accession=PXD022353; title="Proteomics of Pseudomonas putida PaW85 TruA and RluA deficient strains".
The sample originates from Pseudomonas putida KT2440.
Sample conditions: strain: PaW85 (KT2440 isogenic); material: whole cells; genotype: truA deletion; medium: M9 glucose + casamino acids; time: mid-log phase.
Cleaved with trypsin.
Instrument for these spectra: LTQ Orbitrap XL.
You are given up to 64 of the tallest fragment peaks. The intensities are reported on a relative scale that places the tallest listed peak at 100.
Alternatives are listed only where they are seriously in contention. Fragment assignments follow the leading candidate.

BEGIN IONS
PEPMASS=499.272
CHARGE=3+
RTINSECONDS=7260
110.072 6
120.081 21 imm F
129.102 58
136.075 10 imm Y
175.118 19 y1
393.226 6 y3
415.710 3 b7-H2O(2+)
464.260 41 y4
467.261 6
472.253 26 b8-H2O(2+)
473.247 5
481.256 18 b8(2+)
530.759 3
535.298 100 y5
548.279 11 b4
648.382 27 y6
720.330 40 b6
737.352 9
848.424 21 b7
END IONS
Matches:
1) YRLDGDKLAAFAR (almost certain, 99%)
Calculated monoisotopic mass: 1494.7943 Da; Intensity explained: 80%; Source protein: Acetyltransferase, GNAT family (PP_3406, Q88HF3); Location: 146-158